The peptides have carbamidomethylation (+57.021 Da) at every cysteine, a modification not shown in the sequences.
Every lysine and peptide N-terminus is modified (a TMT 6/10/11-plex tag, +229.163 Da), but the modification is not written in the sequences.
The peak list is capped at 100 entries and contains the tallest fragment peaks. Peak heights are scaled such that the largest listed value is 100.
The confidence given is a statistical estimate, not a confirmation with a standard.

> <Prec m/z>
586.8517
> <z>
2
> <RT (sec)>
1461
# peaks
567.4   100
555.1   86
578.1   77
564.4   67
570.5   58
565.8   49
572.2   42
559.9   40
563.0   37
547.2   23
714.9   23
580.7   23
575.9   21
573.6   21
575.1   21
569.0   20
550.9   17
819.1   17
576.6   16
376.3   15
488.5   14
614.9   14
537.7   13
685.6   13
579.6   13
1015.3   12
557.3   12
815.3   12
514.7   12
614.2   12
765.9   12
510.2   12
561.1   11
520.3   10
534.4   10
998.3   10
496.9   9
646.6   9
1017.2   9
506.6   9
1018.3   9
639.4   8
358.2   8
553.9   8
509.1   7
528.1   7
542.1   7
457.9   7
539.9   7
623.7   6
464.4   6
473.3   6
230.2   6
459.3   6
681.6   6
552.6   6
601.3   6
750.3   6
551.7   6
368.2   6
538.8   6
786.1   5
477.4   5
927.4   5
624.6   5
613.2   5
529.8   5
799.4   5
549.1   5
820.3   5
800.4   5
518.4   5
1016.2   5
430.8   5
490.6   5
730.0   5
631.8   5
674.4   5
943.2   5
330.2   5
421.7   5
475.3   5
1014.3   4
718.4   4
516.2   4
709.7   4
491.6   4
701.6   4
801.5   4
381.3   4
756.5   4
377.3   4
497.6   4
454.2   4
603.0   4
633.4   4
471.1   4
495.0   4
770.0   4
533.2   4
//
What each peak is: 578.1 p-H2O^2, 488.5 y4, 685.6 b4, 459.3 b2
ID: QTLLNQAR
Confidence: 0.99
Formula: C47[13C]4H90N15[15N]O15; Calculated mass: 1171.6876 Da; Intensity explained: 8%; Cleavages seen: 2 of 7; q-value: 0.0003; Source protein: PWWP domain-containing DNA repair factor 3A (PWWP3A, Q2TAK8)

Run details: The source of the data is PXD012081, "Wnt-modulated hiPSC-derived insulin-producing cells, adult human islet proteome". Derived from Homo sapiens. Sample details: run type: fraction series; material: hiPSC-derived pancreatic endocrine cells and adult pancreatic islets (mixed in TMT pool); extract: basic pH reversed-phase peptide fraction. The proteins were cleaved with trypsin. Instrument used: Orbitrap Fusion. Fragmentation used: CID. The fragment scans are low resolution (about ±0.5 m/z).